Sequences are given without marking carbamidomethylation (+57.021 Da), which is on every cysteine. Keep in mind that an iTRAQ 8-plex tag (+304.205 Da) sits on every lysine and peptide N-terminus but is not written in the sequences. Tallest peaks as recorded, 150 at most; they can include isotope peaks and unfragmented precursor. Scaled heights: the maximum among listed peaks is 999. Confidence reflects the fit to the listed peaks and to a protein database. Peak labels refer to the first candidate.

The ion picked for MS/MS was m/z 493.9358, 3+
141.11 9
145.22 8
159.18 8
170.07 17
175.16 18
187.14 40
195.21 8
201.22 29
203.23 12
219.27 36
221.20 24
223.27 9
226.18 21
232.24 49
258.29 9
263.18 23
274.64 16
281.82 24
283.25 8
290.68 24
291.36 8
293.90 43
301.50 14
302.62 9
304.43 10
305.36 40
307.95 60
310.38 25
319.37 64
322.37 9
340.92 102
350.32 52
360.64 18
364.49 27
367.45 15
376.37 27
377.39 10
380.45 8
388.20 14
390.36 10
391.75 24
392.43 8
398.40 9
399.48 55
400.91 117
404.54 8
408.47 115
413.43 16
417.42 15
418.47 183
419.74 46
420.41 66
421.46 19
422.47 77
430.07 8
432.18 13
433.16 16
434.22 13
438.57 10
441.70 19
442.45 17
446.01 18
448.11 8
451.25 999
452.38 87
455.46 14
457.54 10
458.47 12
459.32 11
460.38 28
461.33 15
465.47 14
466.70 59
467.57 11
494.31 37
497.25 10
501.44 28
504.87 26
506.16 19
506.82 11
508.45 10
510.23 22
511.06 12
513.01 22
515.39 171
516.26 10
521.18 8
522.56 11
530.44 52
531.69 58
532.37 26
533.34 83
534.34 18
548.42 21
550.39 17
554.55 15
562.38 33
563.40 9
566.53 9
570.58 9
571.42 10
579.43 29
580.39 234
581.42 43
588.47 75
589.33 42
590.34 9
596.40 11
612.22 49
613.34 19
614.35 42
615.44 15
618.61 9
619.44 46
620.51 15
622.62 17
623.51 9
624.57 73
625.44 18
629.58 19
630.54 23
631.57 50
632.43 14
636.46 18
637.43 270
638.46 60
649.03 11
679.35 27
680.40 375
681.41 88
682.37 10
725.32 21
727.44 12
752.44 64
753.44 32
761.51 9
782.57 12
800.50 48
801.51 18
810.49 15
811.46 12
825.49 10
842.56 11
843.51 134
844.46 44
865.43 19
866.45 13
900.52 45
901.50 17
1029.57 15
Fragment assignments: y2 +EK at 580.39, y3 +G at 637.43, y4 +Y at 800.50, y4²⁺ at 400.91, b1 +L at 418.47, b2 +D at 533.34, b3 +M(ox) at 680.40, b3²⁺ at 340.92, b4 +Y at 843.51, b5 +G at 900.52, y2-H2O at 562.38, y3-H2O at 619.44, b2-H2O or b6²⁺ at 515.39, b2 iso1 at 534.34, y2-H2O iso1 at 563.40, y2 iso1 at 581.42, y3-H2O iso1 at 620.51, y3 iso1 at 638.46, b3 iso1 at 681.41, y4 iso1 at 801.51, b4 iso1 at 844.46, b5 iso1 at 901.50
Peptide: LDM(ox)YGEK - 0.99
Precursor error: -3.0 ppm
Intensity explained: 35%
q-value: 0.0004
Measured neutral mass: 1478.786 Da
Order not fixed by the main ion series: E6-K7

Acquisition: Species: Rattus rattus. The protein sample was treated with trypsin for digestion. Instrument = LTQ Orbitrap Velos; fragmentation = CID. MS2 resolution: low (0.5 m/z tolerance).